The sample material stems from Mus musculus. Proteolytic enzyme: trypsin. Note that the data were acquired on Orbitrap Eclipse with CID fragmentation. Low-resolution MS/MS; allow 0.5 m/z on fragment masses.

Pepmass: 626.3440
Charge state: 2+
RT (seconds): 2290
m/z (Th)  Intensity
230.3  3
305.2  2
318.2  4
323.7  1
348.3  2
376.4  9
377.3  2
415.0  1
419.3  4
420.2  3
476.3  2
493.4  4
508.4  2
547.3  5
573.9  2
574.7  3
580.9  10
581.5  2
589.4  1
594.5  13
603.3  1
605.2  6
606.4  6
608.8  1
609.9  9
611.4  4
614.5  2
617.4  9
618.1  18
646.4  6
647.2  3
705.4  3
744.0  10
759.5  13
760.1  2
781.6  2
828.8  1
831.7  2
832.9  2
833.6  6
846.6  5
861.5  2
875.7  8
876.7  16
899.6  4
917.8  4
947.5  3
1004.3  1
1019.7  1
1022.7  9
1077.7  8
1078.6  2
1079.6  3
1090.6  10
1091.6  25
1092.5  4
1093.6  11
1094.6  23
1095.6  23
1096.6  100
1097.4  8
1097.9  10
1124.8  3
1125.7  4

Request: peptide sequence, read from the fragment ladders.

The precursor ion at m/z 626.3440 carries charge 2+, so its neutral mass is 1250.673 Da.

y ladder as read from the C-terminus, with water plus a proton (19.018) as the base:
y? 493.4: +474.4 = a gap that this step does not resolve
y? 705.4: +212.0 = a gap, perhaps D + P, or L/I + V
y? 833.6: +128.2 = Q
Delta mass, final y ion to intact peptide (MH+): 418.1 = N with the terminal +304.21

b ladder (N-terminus first), start = proton (1.007):
b1 419.3: +418.3 = N with the terminal +304.21
b2 547.3: +128.0 = Q
b3 646.4: +99.1 = V
b4 759.5: +113.1 = L/I
b5 846.6: +87.1 = S
b6 917.8: +71.2 = A
b7 1077.7: +159.9 = C(+57.02)
How far from the last b ion to MH+ minus water? 156.0 = R

The peptide matched here is (tmtpro)-NQVISAC(cam)R; its mass is calculated as 1250.673 Da. Telling L from I takes more than these masses.

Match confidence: confident
Peak identities:
m/z 759.5: b4
m/z 617.4: precursor-H2O++
m/z 1077.7: b7
m/z 646.4: b3
m/z 833.6: y7
m/z 846.6: b5
m/z 547.3: b2
m/z 899.6: b6-H2O
m/z 318.2: y2-NH3
m/z 917.8: b6
m/z 493.4: y4
m/z 419.3: b1
m/z 705.4: y6
m/z 476.3: y4-NH3
m/z 1078.6: b7 isotope